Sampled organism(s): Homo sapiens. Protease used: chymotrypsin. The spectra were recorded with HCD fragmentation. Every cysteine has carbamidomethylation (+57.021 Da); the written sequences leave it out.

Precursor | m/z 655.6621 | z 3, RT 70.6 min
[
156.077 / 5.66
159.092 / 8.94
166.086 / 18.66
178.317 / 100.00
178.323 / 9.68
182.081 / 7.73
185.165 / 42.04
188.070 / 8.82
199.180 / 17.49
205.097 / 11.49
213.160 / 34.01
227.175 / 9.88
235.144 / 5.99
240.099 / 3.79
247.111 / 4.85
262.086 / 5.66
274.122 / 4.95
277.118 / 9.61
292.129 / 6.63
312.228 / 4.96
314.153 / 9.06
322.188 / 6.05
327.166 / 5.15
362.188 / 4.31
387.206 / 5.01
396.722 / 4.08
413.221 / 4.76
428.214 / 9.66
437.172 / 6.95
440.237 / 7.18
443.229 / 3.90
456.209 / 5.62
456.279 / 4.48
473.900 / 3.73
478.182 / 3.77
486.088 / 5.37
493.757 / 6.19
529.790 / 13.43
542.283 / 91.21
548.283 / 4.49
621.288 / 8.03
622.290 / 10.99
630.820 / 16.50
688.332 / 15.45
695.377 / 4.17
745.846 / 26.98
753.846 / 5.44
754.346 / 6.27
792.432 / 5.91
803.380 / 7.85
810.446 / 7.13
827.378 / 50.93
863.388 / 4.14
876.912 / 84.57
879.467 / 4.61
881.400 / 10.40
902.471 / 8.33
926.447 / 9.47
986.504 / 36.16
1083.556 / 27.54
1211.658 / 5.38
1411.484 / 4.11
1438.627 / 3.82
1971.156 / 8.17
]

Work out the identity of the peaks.
mz,ion
166.086,y1 +F
322.188,y2 +R
548.283,y4 +PE
902.471,y8
529.790,y9 2+ +R
630.820,y11 2+ +SD
688.332,y12 2+ +D
745.846,y13 2+ +D
827.378,y14 2+ +Y
876.912,y15 2+ +V
926.447,y16 2+ +V
213.160,b2 +LV
312.228,b3 +V
443.229,y8-NH3 2+
185.165,a2

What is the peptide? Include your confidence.
LVVYDDSDRPSGIPERF [99%]

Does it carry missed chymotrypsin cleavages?
The sequence shows 2: after L1 and Y4.